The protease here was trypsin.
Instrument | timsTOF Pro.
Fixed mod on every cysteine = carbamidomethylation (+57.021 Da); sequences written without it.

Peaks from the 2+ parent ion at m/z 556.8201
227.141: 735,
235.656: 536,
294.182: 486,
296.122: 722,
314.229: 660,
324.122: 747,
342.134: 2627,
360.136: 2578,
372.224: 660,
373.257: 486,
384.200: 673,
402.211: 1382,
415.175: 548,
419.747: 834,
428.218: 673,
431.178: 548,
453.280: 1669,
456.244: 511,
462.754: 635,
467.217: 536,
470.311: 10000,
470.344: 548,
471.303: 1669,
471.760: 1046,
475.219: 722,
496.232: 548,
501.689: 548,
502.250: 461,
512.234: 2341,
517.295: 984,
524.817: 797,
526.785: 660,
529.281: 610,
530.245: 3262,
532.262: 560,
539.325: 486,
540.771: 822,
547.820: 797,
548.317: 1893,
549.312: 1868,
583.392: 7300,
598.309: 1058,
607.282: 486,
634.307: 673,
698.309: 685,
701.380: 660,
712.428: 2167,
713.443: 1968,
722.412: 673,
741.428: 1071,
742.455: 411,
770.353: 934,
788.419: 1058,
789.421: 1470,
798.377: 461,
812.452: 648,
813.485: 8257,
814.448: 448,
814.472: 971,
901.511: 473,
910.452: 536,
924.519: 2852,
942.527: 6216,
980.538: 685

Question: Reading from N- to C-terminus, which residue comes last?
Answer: R, arginine.

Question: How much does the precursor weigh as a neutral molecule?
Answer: Multiplying (m/z − 1.00728) by 2 gives a neutral mass of 1111.626 Da.

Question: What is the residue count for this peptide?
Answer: Peptide length = 10 residues.

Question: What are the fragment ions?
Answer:
373.257  y3
453.280  y4-NH3
462.754  y8-H2O^2
470.311  y4
471.760  y8^2
502.250  a5
512.234  b5-H2O
530.245  b5
547.820  prec-H2O^2
583.392  y5
712.428  y6
813.485  y7
924.519  y8-H2O
942.527  y8

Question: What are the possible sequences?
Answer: AVETEIPVVR [0.99]

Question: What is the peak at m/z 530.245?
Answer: Identity of m/z 530.245: b5 - the first 5 residues (AVETE), charge 1+.

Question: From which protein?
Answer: Na(+)/H(+) antiporter NhaA (nhaA, Q2YMB3), residues 461 to 470.

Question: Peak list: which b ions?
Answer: b5.

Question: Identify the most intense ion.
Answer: The peak at m/z 470.311 belongs to y4, i.e. the last 4 residues (PVVR), charge 1+.